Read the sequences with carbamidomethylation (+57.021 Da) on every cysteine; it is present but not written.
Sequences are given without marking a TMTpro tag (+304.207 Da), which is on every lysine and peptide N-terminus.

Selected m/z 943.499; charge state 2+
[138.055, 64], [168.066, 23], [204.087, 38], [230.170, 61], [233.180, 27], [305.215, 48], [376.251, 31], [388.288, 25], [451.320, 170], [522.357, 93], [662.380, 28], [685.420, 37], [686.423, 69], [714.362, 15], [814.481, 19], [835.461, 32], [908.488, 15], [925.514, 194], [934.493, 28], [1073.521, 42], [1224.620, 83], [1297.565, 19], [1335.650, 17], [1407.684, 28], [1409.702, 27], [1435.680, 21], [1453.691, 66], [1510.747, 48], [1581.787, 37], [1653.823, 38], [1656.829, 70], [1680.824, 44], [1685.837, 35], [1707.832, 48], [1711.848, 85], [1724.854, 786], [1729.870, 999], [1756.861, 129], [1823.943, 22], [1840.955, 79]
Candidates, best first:
- ATGQPYEQYAK with a sodium ion in place of a proton (+21.982 Da) (unlocalised) - 90%
Assignments: 451.320 y1, 522.357 y2, 1224.620 y7, 1510.747 y10, 305.215 tag ion, 1073.521 b7, 685.420 y3, 376.251 b1, 934.493 precursor-H2O++, 1407.684 a10, 662.380 b4, 1409.702 y9, 1435.680 b10, 1335.650 y8-NH3

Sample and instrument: The origin of the sample is Rattus norvegicus. Sample conditions: material: hippocampus; time: young adult (8 weeks old at start); tmt mix: ethanol gavage and water gavage rats; fraction: 1. Proteins were digested with trypsin. Instrument used: Q Exactive HF.